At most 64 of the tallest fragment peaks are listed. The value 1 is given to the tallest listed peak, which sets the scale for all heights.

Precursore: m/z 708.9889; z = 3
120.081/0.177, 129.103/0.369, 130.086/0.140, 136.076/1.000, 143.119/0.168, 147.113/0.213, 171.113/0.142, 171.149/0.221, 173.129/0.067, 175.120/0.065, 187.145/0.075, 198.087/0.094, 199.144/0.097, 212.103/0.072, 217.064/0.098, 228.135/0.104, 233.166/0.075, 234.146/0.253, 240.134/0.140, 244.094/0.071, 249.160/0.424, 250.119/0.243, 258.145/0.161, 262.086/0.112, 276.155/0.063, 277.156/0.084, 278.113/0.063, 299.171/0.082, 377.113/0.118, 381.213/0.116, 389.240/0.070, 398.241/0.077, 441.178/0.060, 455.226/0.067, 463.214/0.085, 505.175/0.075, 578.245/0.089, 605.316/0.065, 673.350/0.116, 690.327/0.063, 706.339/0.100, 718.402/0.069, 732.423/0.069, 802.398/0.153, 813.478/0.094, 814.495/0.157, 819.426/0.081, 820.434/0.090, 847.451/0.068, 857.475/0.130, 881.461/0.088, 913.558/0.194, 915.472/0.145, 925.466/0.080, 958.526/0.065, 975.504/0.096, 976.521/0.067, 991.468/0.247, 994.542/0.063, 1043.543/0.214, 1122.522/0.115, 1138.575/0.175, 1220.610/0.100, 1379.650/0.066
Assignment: M[Oxidation]NDQQLGSLMGDIKDNDSK
Confidence: very high, 99%
Other candidates: none
Mods: oxidation on M1
Calculated monoisotopic mass: 2123.9463 Da
Intensity explained: 32%
Bond coverage: 12 of 18
Observed mass: 2123.945 Da
Ion assignments: 129.103 y1-H2O+; 130.086 y1-NH3+; 147.113 y1+; 198.087 b2-CH4SO+; 234.146 y2+; 240.134 LGS-H2O internal; 258.145 LGS internal; 262.086 b2+; 299.171 QLG internal; 377.113 b3+; 463.214 y4+; 505.175 b4+; 578.245 y5+; 690.327 y13++; 706.339 y6+; 802.398 y7-NH3+; 819.426 y7+; 991.468 y9+; 1122.522 y10+; 1379.650 y13+
Apparently also in the isolation window: LYPNKDYHTLYISEIEK, charge 3, m/z 709.37; its peaks: 276.155 y2+; 277.156 b2+; 389.240 y3+; 605.316 y5+; 718.402 y6+; 881.461 y7+; 994.542 y8+

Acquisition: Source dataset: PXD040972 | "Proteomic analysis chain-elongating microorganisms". A chain-elongating enrichment culture dominated by Clostridium kluyveri was grown in batch bioreactors with ethanol as the only substrate (or with added acetate or butyrate) to test whether the catabolic stoichiometry shifts, for example to direct ethanol-to-hexanoate conversion. Whole-cell shotgun proteomics compared biomass from the inoculum with samples taken at the start of later metabolic phases of the ethanol-only batch, each injected in technical replicate. Experimental condition: organism: Clostridium kluyveri-dominated enrichment culture; material: cell pellet; medium: mineral medium. Protein digestion was performed with trypsin. Spectra were acquired by HCD fragmentation; the instrument was Q Exactive.